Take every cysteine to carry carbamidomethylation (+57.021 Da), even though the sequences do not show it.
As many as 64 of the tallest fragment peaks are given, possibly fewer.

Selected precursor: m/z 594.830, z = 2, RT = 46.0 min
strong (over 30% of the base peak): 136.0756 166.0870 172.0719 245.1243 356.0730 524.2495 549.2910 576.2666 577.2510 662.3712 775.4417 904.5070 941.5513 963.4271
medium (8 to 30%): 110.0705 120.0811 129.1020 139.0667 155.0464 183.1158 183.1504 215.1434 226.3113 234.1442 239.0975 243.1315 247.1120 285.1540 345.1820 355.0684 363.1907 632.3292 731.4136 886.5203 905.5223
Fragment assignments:
  775.4417 y7
  904.5070 y8
  549.2910 y5
  172.0719 b2
  662.3712 y6
  234.1442 y2
  363.1907 y3
  345.1820 y3-H2O
  129.1020 y1-H2O
  285.1540 b3
  155.0464 b2-NH3
Putative peptide: GNIEILSVESK, high, 99%
PTMs: none
Molecular formula: C51H89N13O19
Theoretical neutral mass: 1187.6398 Da
Intensity explained: 32%
Bond coverage: 7 of 10
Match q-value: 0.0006
Order not fixed by the main ion series: G1-N2, S7-V8, S10-K11

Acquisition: The sample: organism: Paraescarpia echinospica with endosymbiont; material: trophosome; setting: deep-sea cold seep. Digestion protease: trypsin. Instrument = LTQ Orbitrap.